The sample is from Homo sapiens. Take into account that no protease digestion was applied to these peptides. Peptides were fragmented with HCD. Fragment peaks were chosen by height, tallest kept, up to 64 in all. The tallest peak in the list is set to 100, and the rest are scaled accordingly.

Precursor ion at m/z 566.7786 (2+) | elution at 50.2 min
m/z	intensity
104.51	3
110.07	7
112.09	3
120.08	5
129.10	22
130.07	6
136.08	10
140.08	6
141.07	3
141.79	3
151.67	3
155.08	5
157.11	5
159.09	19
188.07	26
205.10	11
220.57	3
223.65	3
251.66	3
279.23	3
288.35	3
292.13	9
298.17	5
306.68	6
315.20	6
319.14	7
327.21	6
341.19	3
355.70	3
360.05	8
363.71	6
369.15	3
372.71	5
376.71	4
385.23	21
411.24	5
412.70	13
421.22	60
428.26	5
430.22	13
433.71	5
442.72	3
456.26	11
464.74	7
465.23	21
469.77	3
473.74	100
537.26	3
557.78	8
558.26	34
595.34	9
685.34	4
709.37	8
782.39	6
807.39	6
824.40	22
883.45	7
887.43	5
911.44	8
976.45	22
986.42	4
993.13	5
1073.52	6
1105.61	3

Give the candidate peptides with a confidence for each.
  RGLERNDSW - secure

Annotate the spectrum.
Imm-R-NH3 112.09, Imm-W 159.09, y1 205.10, y2 292.13, b5-NH3²⁺ 298.17, b5²⁺ 306.68, b3 327.21, b6²⁺ 363.71, b7-NH3²⁺ 412.70, b7²⁺ 421.22, a4 428.26, b4 456.26, b8²⁺ 464.74, precursor-H2O²⁺ 557.78, precursor-NH3²⁺ 558.26, b5-NH3 595.34, b6-NH3 709.37, b7-NH3 824.40, b8-NH3 911.44, y8 976.45